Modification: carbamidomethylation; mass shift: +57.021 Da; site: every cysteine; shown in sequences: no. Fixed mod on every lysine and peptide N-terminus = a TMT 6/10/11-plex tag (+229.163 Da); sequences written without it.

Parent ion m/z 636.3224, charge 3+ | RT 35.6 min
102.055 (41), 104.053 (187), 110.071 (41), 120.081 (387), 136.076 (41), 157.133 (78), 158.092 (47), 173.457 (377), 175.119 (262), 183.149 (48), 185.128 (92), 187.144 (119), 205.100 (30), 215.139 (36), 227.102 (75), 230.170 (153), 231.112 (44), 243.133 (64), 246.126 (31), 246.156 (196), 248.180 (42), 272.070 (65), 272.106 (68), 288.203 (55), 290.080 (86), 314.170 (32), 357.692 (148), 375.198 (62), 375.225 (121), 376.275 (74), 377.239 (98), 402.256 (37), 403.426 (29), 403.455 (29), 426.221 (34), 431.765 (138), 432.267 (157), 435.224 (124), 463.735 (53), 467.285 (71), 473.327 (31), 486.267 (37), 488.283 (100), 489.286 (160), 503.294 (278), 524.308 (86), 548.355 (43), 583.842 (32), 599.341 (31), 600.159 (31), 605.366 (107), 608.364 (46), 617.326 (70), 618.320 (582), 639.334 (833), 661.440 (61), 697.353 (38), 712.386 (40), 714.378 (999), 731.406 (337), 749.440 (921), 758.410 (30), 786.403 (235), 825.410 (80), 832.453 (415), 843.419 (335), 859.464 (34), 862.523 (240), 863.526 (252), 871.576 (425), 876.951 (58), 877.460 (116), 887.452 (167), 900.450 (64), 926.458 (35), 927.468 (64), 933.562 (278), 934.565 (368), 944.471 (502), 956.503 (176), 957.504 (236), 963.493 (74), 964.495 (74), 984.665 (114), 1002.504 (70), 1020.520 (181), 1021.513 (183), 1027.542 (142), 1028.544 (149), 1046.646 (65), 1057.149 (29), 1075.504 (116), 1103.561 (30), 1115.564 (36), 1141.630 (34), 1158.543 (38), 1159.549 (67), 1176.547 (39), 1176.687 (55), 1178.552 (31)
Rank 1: FFDFTGMTLDQSLR [near certain]
Theoretical neutral mass: 1905.9498 Da; Bond coverage: 12 of 13; Species: Homo sapiens; Measured neutral mass: 1905.945 Da
Identified fragments: 104.053 = immonium M, 120.081 = immonium F, 158.092 = y1-NH3, 175.119 = y1, 187.144 = int TL-CO, 215.139 = int TL, 230.170 = whole tag, 288.203 = y2, 357.692 = y6-NH3 2+, 377.239 = b1, 486.267 = y4-NH3, 503.294 = y4, 524.308 = b2, 618.320 = y5, 639.334 = b3, 714.378 = y6-NH3, 731.406 = y6, 758.410 = a4, 786.403 = b4, 832.453 = y7, 887.452 = b5, 926.458 = b6-H2O, 944.471 = b6, 963.493 = y8, 964.495 = y8 M+1, 1002.504 = y9-H2O, 1020.520 = y9, 1075.504 = b7, 1103.561 = y10-H2O, 1158.543 = b8-H2O

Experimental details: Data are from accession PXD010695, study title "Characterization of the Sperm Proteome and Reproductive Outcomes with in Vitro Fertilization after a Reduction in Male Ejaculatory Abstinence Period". The origin of the sample is Homo sapiens. The sample: material: sperm from semen; clinical group: normal. Peptides were generated by digestion with trypsin. Instrument = Orbitrap Fusion; fragmentation = HCD.